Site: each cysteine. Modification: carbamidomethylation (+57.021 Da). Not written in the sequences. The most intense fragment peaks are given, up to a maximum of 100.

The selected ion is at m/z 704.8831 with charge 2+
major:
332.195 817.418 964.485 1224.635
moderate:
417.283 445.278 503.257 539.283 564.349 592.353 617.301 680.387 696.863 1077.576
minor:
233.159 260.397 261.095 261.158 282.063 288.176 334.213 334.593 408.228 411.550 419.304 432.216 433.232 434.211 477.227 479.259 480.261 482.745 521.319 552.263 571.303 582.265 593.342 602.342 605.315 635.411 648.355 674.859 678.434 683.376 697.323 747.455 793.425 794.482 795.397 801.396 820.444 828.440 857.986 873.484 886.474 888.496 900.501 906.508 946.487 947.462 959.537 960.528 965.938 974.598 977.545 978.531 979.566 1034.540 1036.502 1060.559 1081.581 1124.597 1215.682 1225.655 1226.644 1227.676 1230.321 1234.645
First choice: AIFIFLSNAGAER - almost certain, 99%
Modified residues: none | Molecular formula: C65H101N17O18 | Precursor error: +0.4 ppm | Share of listed intensity explained: 69% | Bonds covered: 8 of 12 | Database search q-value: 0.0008 | Neutral mass: 1407.752 Da | Order not fixed by the main ion series: A1-I2, L6-S7, G10-E12
Peak labels:
* 261.158 = internal IF
* 332.195 = b3
* 408.228 = internal FIF
* 417.283 = a4
* 432.216 = y4
* 445.278 = b4
* 482.745 = y9^2
* 503.257 = y5
* 539.283 = y10^2
* 592.353 = b5
* 617.301 = y6
* 817.418 = y8
* 888.496 = b8-H2O
* 906.508 = b8
* 946.487 = y9-H2O
* 947.462 = y9-NH3
* 959.537 = b9-H2O
* 960.528 = b9-NH3
* 964.485 = y9
* 977.545 = b9
* 1060.559 = y10-NH3
* 1077.576 = y10
* 1224.635 = y11
* 1234.645 = b12

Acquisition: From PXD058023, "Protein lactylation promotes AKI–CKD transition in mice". The sample is from Mus musculus. Conditions of this sample: material: kidney. The protein sample was treated with trypsin for digestion. Instrument of acquisition: timsTOF Pro. These are deconvoluted peaks, so an ion of higher charge, the precursor included, can appear at its 1+ m/z.